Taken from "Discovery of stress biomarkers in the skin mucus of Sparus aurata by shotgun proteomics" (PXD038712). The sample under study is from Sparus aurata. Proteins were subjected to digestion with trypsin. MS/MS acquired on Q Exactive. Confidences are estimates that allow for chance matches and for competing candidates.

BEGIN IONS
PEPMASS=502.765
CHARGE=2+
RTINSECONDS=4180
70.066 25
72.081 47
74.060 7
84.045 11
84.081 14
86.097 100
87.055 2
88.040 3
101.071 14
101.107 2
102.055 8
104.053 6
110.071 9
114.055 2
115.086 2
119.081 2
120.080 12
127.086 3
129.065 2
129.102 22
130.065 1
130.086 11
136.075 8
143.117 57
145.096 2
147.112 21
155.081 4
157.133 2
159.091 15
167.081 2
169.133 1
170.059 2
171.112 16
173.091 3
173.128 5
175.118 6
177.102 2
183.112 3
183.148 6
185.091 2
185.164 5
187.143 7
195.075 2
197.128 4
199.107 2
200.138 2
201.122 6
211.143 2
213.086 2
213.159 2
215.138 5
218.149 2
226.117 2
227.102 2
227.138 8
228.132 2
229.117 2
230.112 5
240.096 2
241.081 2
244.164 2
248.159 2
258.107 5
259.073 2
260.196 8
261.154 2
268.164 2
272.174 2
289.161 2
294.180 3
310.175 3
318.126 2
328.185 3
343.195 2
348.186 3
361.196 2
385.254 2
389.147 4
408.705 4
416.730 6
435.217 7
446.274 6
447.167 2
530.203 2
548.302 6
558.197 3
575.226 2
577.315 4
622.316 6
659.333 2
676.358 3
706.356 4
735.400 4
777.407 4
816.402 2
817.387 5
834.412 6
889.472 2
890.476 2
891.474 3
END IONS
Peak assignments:
mz,ion
86.097,imm. L/I
143.117,a2+
72.081,imm. V
129.102,y1-H2O+
147.112,y1+
171.112,b2+
159.091,imm. W
101.071,imm. Q
84.081,imm. K-NH3
84.045,imm. E-H2O
130.086,y1-NH3+
260.196,y2+
102.055,imm. E
446.274,y3+
104.053,imm. M
834.412,y6+
230.112,int(QE-CO)
817.387,y6-NH3+
258.107,int(QE)
408.705,y6-H2O++
706.356,y5+
389.147,int(QEM)
577.315,y4+
318.126,int(MW)
228.132,int(VQ)
447.167,int(EMW)
816.402,y6-H2O+
575.226,int(QEMW)
240.096,int(QE-H2O)
101.107,imm. K
200.138,int(VQ-CO)
289.161,y4++
ID: AVQEMWLK (confidence 0.99)
Modified residues: none; Calculated mass: 1003.5161 Da; Explained intensity: 62%; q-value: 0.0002; Protein match: Enoyl-CoA delta isomerase 1, mitochondrial (ECI1, A0A671XLA6); Neutral mass: 1003.515 Da; Residues the ladder does not order: A1-V2
Likely interfering peptide: LGPLAQEFK, charge 2, m/z 501.79; its peaks: b3+ 268.164, y2+ 294.180, y5+ 622.316, y6+ 735.400, y8+ 889.472